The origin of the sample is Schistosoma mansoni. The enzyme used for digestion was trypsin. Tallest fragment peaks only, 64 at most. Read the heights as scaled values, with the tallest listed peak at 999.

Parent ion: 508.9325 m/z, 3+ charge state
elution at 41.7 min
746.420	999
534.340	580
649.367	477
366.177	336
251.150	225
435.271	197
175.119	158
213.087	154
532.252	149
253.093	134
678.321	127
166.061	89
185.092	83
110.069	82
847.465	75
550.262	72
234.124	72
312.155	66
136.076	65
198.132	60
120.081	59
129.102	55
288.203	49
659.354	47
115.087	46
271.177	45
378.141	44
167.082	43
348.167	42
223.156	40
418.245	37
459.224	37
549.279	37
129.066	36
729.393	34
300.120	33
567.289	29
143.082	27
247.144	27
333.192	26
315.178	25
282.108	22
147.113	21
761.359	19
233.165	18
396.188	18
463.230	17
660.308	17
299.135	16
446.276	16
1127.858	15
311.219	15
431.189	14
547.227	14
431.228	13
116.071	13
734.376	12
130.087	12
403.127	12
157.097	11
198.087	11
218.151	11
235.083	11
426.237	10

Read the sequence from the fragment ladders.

Precursor record: m/z 508.9325 | charge 3+ | neutral mass 1523.776 Da.

The y ions, taken from the C-terminus, build up from water plus a proton (19.018):
y1 175.119: +156.101 = R
y2 288.203: +113.084 = L/I
y3 435.271: +147.068 = F
y4 534.340: +99.069 = V
y5 649.367: +115.027 = D
y6 746.420: +97.053 = P
y7 847.465: +101.045 = T
MH+ - last y ion: 677.32 = an unassigned stretch

The b ladder begins at 1.007 (a proton) and is read from the N-terminus:
b2 251.150: +250.143 = a gap that may be H + L/I (this step gives no order)
b3 366.177: +115.027 = D
b4 463.230: +97.053 = P
b5 550.262: +87.032 = S
b6 678.321: +128.059 = Q

The steps fix (250.143 Da)DPSQTPDVFLR, where a mass stands for residues that they leave open. Any L could be I.

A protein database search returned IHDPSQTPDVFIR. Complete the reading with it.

The gap of 250.143 is IH, calculated 250.143.
Total: 1523.773 Da calculated, 1523.776 Da from the precursor.

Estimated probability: 0.99
Fragment matches: imm(H) (110.069), imm(F) (120.081), int PS-CO (157.097), int PS-H2O (167.082), y1+ (175.119), int PS (185.092), int DP (213.087), a2+ (223.156), int VF (247.144), b2+ (251.150), int HD (253.093), y2-NH3+ (271.177), int DPS-H2O (282.108), y2+ (288.203), int DPS (300.120), int PDV (312.155), b3-H2O+ (348.167), b3+ (366.177), y3-NH3+ (418.245), y3+ (435.271), int PDVF (459.224), b4+ (463.230), b5-H2O+ (532.252), y4+ (534.340), b5+ (550.262), y5+ (649.367), b6-H2O+ (660.308), b6+ (678.321), y6-NH3+ (729.393), y6+ (746.420), b7-H2O+ (761.359), y7+ (847.465)